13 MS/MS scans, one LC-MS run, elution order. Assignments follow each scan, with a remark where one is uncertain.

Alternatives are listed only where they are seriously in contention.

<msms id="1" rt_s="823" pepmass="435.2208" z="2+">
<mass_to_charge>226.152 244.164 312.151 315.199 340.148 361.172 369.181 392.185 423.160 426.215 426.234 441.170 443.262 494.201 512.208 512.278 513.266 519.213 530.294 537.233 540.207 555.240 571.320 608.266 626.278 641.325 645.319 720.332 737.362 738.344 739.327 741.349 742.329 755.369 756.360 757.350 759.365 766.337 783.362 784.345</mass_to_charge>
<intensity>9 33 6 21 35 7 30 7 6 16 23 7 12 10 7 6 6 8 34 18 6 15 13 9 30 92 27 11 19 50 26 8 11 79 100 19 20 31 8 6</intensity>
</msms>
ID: unassigned

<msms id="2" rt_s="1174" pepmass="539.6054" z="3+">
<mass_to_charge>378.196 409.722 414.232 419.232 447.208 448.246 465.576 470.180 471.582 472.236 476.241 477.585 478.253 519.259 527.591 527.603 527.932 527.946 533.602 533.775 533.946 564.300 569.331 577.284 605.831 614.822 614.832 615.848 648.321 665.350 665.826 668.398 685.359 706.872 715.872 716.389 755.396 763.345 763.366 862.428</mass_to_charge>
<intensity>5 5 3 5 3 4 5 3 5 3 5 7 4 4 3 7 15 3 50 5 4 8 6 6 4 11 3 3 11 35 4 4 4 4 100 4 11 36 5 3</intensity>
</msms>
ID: no reliable match

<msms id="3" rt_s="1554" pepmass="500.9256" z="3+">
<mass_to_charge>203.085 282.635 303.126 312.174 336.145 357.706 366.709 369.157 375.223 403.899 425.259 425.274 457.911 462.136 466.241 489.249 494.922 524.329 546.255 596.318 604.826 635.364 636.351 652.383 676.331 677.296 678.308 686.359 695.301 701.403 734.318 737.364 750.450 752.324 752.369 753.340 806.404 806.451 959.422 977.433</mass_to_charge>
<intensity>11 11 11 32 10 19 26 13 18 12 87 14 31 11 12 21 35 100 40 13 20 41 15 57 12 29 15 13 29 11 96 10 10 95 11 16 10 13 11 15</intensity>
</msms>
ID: EYKE[+14.0157]MGPQVIHR, low, 45%; EYK[+14.0157]EMGPQVIHR, low, 40%
Localization is not certain.
Marked peaks for the leading candidate:
282.635 → b4^2
312.174 → y2
366.709 → y6-17^2
375.223 → y6^2
425.259 → y3
457.911 → y11^3
494.922 → precursor-18^3
524.329 → y4
546.255 → b4-18
596.318 → y10-17^2
604.826 → y10^2
635.364 → y5-17
652.383 → y5
677.296 → b5-18
686.359 → y11^2
695.301 → b5
734.318 → b6-18
752.324 → b6
806.451 → y7
959.422 → b8-18
977.433 → b8

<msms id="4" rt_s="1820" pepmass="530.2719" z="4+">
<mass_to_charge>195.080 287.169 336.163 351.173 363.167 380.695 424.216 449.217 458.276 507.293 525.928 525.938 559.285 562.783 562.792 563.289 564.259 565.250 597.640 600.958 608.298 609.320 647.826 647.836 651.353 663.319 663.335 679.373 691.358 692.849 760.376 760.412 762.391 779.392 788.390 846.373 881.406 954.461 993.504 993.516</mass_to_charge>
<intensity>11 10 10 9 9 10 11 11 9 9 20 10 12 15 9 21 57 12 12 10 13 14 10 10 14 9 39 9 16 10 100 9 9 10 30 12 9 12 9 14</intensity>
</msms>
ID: EVTNVHGSGIGLGHPVGCTGAR, fairly high, 90%
Marked peaks:
351.173 → NVH internal
380.695 → y8^2
449.217 → y9^2
525.928 → y17^3
562.783 → y12^2
564.259 → y6
647.836 → y14^2
663.319 → y7
691.358 → y15^2
760.376 → y8
779.392 → y17-18^2
788.390 → y17^2
881.406 → b9
954.461 → y10

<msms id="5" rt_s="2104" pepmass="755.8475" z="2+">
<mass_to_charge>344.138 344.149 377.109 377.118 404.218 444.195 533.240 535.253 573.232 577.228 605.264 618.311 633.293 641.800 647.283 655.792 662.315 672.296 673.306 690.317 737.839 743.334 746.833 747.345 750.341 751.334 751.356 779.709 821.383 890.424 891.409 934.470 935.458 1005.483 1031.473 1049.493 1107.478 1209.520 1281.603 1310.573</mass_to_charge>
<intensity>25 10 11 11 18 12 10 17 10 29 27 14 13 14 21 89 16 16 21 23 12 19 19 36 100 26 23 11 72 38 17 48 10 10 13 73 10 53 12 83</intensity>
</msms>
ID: VEDYLTGNIDENK picked at isotope +1, very low, 30%; VEDYLTGN[+0.9840]IDENK, very low, 5%; another sequence or form, medium, 65%
Marked peaks for the leading candidate:
344.149 → b3
618.311 → y5
890.424 → y8
1005.483 → b9
1281.603 → y11

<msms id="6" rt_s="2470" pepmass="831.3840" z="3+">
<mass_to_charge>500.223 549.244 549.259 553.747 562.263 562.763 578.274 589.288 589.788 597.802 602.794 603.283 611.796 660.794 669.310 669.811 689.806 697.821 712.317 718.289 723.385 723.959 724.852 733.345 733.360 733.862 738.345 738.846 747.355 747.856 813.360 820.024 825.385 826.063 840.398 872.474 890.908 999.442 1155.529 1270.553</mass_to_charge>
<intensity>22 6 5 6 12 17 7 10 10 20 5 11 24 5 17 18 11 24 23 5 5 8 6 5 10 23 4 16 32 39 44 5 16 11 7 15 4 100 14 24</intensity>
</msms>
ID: AFK[+14.0157]QYANDNGVDGVWTYDDATK, very low, 35%; another sequence or form, medium, 65%
Marked peaks:
500.223 → y8^2
549.259 → y5
553.747 → b10-17^2
562.263 → b10^2
562.763 → b10^2 M+1
578.274 → y10^2
602.794 → b11-18^2
603.283 → b11-17^2
611.796 → b11^2
660.794 → b12-17^2
669.310 → b12^2
669.811 → b12^2 M+1
697.821 → b13^2
712.317 → y6
723.385 → b6
738.345 → b14-18^2
738.846 → b14-17^2
747.355 → b14^2
747.856 → b14^2 M+1
813.360 → y7
825.385 → precursor-18^3
840.398 → b15^2
890.908 → b16^2
999.442 → y8
1155.529 → y10
1270.553 → y11

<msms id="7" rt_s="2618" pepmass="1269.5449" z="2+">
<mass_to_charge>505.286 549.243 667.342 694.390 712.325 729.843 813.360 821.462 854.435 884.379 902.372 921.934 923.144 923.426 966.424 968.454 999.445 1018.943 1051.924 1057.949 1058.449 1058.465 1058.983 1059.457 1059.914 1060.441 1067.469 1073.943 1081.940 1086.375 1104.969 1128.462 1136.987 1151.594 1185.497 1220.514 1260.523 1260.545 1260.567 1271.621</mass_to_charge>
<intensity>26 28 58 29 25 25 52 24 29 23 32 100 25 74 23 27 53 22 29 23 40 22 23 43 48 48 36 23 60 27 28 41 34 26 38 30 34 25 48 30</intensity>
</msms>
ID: VFKQ[+0.9840]YANDN[+0.9840]GVDGEWTYDDATK, very low, 20%; VFKQ[+0.9840]YAN[+0.9840]DNGVDGEWTYDDATK, very low, 10%; another sequence or form, medium, 70%
Localization is not certain.
Marked peaks for the leading candidate:
549.243 → y5
667.342 → b5
712.325 → y6
813.360 → y7
999.445 → y8
1136.987 → b20-18^2
1185.497 → y10
1260.545 → precursor-18^2

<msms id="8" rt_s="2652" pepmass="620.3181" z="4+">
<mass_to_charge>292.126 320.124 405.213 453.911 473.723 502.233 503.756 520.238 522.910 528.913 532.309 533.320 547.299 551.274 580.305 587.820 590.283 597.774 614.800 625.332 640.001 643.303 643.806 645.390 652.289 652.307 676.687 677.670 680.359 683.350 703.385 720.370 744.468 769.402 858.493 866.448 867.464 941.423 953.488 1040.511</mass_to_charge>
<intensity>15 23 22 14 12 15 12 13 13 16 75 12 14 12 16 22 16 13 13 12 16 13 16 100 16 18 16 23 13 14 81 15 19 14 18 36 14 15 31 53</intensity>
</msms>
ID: N[+0.9840]GFIQSLKDDPSQSTNVLGEAKK picked at isotope +1, low, 50%; N[+0.9840]GFIQSLKDDPSQ[+0.9840]STNVLGEAKK, very low, 25%; N[+0.9840]GFIQSLKDDPSQSTN[+0.9840]VLGEAKK, very low, 10%; another sequence or form, very low, 15%
Marked peaks for the leading candidate:
292.126 → a3
320.124 → b3
532.309 → y5
551.274 → b10-18^2
587.820 → y11^2
643.303 → b12-18^2
643.806 → b12-17^2
645.390 → y6
652.307 → b12^2
744.468 → y7
858.493 → y8

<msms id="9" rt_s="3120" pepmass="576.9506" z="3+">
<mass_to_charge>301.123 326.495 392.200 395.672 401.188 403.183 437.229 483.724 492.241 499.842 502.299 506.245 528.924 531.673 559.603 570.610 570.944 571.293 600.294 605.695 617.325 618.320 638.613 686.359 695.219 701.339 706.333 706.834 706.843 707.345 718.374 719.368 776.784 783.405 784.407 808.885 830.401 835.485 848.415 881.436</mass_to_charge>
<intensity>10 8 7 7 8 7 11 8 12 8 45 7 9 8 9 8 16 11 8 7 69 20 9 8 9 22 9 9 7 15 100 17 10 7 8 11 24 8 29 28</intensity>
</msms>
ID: IWHYTFYTDLRVD, high, 99%
Marked peaks:
437.229 → b3
502.299 → y4
506.245 → b7^2
570.944 → precursor-18^3
600.294 → b4
617.325 → y5
701.339 → b5
706.333 → y11-18^2
706.834 → y11-17^2
718.374 → y6
830.401 → b6-18
848.415 → b6
881.436 → y7

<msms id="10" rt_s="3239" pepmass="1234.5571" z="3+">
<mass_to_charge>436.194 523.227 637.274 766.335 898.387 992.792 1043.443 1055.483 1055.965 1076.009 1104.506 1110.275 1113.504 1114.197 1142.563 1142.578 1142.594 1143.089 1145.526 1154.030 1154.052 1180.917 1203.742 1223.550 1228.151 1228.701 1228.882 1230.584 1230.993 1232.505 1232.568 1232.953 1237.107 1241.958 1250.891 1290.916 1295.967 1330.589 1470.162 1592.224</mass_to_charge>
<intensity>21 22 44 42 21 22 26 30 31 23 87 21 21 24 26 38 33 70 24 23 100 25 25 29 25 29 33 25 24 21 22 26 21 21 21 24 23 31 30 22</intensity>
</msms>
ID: MYFLTAHHC[+57.0215]GMGTASTAASIVVYW[+3.9949]NYQNSTC[+57.0215]R, low, 40%; another sequence or form, low, 60%
Marked peaks:
436.194 → y3
523.227 → y4
637.274 → y5
1104.506 → b21^2
1154.030 → b22^2
1228.882 → precursor-17^3
1232.505 → y9
1330.589 → b24^2

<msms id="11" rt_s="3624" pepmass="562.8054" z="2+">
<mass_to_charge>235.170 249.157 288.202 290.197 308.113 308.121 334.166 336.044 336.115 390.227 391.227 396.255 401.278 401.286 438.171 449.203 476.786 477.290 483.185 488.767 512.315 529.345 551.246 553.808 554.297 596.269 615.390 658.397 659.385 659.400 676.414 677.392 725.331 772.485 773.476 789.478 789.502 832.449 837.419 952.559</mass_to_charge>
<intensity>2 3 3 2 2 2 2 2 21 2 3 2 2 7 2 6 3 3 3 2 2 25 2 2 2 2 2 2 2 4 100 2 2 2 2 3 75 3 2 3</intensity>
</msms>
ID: no reliable match

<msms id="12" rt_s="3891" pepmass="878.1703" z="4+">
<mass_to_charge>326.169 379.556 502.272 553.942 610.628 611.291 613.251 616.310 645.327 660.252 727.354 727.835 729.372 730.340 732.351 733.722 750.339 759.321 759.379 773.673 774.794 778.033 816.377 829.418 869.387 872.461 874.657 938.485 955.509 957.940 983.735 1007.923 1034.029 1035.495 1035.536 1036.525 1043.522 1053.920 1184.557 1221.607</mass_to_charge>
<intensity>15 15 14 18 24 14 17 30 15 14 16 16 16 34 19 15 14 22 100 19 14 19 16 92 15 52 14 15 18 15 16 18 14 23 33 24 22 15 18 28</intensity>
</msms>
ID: TPEVTCVVVDVSQDDPEVQFTWYINNEQVR, fairly high, 90%
Marked peaks:
645.327 → y5
730.340 → b7
759.379 → y6
829.418 → b8
872.461 → y7
1035.536 → y8
1043.522 → b10
1184.557 → y19^2
1221.607 → y9

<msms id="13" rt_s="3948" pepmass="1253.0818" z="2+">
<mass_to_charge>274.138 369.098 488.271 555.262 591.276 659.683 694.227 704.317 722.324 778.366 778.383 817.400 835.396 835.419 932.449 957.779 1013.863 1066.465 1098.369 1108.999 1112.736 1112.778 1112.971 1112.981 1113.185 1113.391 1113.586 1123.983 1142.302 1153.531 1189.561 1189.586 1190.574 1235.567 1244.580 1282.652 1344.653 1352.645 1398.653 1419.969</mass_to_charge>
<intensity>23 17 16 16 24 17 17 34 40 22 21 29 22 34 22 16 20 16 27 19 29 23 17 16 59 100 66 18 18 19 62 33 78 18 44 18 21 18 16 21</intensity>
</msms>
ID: SVSLTCMINGFYPSDISVEWEK, medium, 80%; another sequence or form, very low, 20%
Marked peaks:
274.138 → b3
488.271 → b5
591.276 → b6
704.317 → b7-18
722.324 → b7
817.400 → b8-18
835.396 → b8
1153.531 → b11
1189.561 → y10
1190.574 → y10 M+1
1244.580 → precursor-17^2
1352.645 → y11

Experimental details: Source species: Candidatus Lokiarchaeum ossiferum. Recorded for this sample: material: formaldehyde-crosslinked cell lysate; treatment: anti-Lokiactin antibody pull-down; extract: immunoprecipitation, on-bead digest. The protease used was trypsin. Instrument: timsTOF HT.